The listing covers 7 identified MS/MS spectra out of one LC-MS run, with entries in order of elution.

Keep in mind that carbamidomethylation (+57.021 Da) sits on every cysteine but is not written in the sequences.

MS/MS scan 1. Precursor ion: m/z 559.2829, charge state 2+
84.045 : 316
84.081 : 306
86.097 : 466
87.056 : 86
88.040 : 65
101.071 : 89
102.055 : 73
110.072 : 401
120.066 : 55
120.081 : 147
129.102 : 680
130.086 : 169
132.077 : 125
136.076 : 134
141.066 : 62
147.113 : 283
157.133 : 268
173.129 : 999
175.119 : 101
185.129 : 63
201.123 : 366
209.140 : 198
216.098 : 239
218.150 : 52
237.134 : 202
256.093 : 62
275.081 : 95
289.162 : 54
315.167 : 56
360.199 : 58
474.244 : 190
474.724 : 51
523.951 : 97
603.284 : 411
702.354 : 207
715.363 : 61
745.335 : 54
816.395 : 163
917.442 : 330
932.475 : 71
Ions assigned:
y1 +R 175.119
y2 +N 289.162
y3 +A 360.199
y4 +N 474.244
y5 +E 603.284
y6 +V 702.354
y7 +N 816.395
y8 +T 917.442
b2 +SI 201.123
a2 173.129
internal TN 216.098
internal TNV 315.167
immonium E-18 84.045
immonium L/I 86.097
immonium N 87.056
immonium E 102.055
Peptide: SITNVENANR
How sure: 99%
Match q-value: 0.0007
Protein match: Band 7 domain-containing protein (NEMVEDRAFT_v1g98373, A7RZ14)
Protein's organism: Nematostella vectensis
Cleavage: one end was not made by the enzyme

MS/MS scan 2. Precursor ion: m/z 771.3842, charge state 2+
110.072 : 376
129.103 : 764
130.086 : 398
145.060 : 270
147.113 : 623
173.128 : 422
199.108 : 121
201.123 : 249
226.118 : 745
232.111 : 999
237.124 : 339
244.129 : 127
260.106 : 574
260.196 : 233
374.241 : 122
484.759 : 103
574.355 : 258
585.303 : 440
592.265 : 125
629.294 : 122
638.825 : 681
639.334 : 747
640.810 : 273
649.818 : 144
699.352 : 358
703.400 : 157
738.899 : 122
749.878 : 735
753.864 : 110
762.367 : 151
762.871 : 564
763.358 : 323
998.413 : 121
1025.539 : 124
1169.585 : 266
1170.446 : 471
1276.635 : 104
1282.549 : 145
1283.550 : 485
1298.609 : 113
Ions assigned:
y1 +K 147.113
y2 +I 260.196
y3 +N 374.241
y5 +SL 574.355
y6 +E 703.400
y8^2+ +HQ 484.759
y9 +G 1025.539
y11 +GS 1169.585
y11^2+ 585.303
y12 +E 1298.609
y12^2+ 649.818
y13^2+ +V 699.352
b1 +[Carbamyl]-T 145.060
b2 +V 244.129
b12 1282.549
y1-18 129.103
y1-17 130.086
y12-18^2+ 640.810
b2-18 226.118
precursor-18^2+ 762.367
precursor-17^2+ 762.871
internal SL-28 173.128
internal SL 201.123
immonium H 110.072
Peptide: [Carbamyl]-TVEGSGHQESLNIK
How sure: 90%
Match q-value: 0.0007
Protein match: SH3 domain-containing protein (NEMVEDRAFT_v1g79346, A7RF47)
Protein's organism: Nematostella vectensis

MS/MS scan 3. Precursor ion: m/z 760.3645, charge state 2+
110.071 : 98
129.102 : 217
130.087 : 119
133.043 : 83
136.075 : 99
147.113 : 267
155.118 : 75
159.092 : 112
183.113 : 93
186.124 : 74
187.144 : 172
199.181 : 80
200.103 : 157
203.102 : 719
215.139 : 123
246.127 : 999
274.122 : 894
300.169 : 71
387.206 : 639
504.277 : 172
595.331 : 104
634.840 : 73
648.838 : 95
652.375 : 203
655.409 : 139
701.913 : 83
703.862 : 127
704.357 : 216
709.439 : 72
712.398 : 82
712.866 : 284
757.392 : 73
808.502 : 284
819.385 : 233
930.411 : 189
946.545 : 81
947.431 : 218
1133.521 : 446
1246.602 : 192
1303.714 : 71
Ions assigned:
y1 +K 147.113
y5 504.277
y7 +AE 704.357
y8 +D 819.385
y10 +WQ 1133.521
y11 +L 1246.602
b2 +CL 274.122
b3 +L 387.206
y1-18 129.102
y1-17 130.087
y9-17 930.411
a1 133.043
a2 246.127
internal LW 300.169
immonium W 159.092
Peptide: CLLWQDAESGNVK
How sure: 99%
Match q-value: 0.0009
Protein match: Uncharacterized protein (NEMVEDRAFT_v1g247874, A7SX05)
Protein's organism: Nematostella vectensis
Cleavage: one end was not made by the enzyme

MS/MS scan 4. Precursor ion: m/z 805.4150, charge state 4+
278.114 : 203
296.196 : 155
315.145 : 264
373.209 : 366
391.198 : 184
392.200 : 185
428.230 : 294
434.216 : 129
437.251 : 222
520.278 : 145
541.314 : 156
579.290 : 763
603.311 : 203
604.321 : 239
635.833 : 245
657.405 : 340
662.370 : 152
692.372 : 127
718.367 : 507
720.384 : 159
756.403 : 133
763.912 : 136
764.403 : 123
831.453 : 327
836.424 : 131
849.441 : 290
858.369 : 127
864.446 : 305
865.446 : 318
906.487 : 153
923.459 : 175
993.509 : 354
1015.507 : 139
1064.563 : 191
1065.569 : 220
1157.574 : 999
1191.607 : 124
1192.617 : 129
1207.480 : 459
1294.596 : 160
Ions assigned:
y6 657.405
y10 1157.574
y10^2+ 579.290
y11^2+ +I 635.833
y12^2+ +L 692.372
y13^2+ +Q 756.403
y14^2+ +W 849.441
y15^3+ +I 604.321
y20^2+ 1191.607
b4 437.251
b6 +PQ 662.370
b8 +SS 836.424
b9 +S 923.459
b12 +QQD 1294.596
internal WQ 315.145
internal IWQ 428.230
internal IIWQ 541.314
Peptide: HLVSPQSSSQQDIIWQLIPCQDPLKGSR picked at isotope +1
How sure: 90%
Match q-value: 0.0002
Protein match: Death domain-containing protein (NEMVEDRAFT_v1g237924, A7RFT1)
Protein's organism: Nematostella vectensis

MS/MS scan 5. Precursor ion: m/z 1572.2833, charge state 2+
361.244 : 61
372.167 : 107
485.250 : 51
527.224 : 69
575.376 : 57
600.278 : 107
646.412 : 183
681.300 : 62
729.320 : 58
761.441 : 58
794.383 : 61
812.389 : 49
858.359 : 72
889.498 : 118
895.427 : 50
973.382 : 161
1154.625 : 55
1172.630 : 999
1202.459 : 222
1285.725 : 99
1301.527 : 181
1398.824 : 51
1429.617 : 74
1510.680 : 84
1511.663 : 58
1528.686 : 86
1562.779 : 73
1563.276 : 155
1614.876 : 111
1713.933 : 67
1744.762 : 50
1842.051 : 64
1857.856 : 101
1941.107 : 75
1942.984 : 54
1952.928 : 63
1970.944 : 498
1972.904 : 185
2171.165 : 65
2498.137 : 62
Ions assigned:
y3 +TLK 361.244
y5 +TI 575.376
y6 +A 646.412
y7 +D 761.441
y9 +GA 889.498
y11 +PW 1172.630
y12 +I 1285.725
y15 +SEL 1614.876
y16 +V 1713.933
y17 +K 1842.051
y18 +V 1941.107
b3 +YAH 372.167
b4 +L 485.250
b5 +D 600.278
b6 +E 729.320
b7 +E 858.359
b8 +D 973.382
b10 +ND 1202.459
b11 +V 1301.527
b12 +K 1429.617
b13 +V 1528.686
b15 +SE 1744.762
b16 +L 1857.856
b17 +I 1970.944
y11-18 1154.625
b13-18 1510.680
b13-17 1511.663
b17-18 1952.928
precursor-18^2+ 1562.779
precursor-17^2+ 1563.276
internal PWGAD 527.224
Peptide: YAHLDEEDNDVKVSELIPWGADATITLK picked at isotope +1
How sure: 99%
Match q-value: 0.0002
Protein match: Fascin (NEMVEDRAFT_v1g182068, A7RUD3)
Protein's organism: Nematostella vectensis

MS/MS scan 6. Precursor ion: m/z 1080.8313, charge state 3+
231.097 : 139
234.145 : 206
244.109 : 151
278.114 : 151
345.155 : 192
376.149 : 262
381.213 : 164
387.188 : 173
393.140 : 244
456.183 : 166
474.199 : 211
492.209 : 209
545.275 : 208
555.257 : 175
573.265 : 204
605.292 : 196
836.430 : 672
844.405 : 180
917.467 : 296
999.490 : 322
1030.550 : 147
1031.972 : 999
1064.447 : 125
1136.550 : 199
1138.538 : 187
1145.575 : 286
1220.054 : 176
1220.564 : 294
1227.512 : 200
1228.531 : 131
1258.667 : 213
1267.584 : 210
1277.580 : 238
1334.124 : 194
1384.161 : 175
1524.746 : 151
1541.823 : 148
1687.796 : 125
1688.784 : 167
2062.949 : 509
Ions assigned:
y2 +SK 234.145
y3 +F 381.213
y7 836.430
y8 +Y 999.490
y9 +H 1136.550
y10 +M 1267.584
y13 +GSI 1524.746
y14 +Y 1687.796
y14^2+ 844.405
y17 +PYD 2062.949
y17^2+ 1031.972
y19^2+ +NV 1138.538
y20^2+ +Y 1220.054
y21^2+ +D 1277.580
y22^2+ +I 1334.124
b2 +WG 244.109
b3 +T 345.155
b4 +E 474.199
b5 +V 573.265
b4-18 456.183
b5-18 555.257
a5 545.275
internal TE 231.097
internal YN 278.114
internal PYD 376.149
internal GTEV 387.188
internal DYN 393.140
internal DYNV 492.209
y20^2+ isotope 1220.564
Peptide: WGTEVIDYNVPYDYGSIMHYPWTAFSK picked at isotope +1
How sure: 98%
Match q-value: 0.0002
Protein match: Metalloendopeptidase (NEMVEDRAFT_v1g109423, A7S8W2)
Protein's organism: Nematostella vectensis

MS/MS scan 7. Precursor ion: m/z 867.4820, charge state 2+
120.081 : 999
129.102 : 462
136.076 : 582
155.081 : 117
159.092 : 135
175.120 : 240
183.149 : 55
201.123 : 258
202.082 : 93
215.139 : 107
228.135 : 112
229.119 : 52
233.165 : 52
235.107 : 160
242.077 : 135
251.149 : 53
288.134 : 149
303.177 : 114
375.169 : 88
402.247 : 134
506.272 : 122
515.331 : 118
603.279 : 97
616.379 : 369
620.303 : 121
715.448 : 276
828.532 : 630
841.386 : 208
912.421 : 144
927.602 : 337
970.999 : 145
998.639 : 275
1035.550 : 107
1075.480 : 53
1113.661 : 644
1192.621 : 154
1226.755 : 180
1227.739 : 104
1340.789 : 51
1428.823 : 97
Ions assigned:
y1 +R 175.120
y2 +Q 303.177
y3 +V 402.247
y4 +L 515.331
y5 +T 616.379
y6 +V 715.448
y7 +L 828.532
y8 +V 927.602
y9 +A 998.639
y10 +D 1113.661
y11 +L 1226.755
y12 +N 1340.789
b6 620.303
b3-18 288.134
b4-18 375.169
b6-17 603.279
internal VT 201.123
internal SN 202.082
internal TL 215.139
internal NL 228.135
internal LD 229.119
internal SF 235.107
immonium F 120.081
Peptide: ASFSNLDAVLVTLVQR picked at isotope +1
How sure: 99%
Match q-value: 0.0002
Protein match: VPS35 endosomal protein-sorting factor-like (NEMVEDRAFT_v1g167661, A7S8D2)
Protein's organism: Nematostella vectensis

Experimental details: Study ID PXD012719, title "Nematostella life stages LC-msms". Organism: Nematostella vectensis. Cleavage enzyme: trypsin. The mass spectrometer used was Q Exactive, with HCD as the fragmentation method.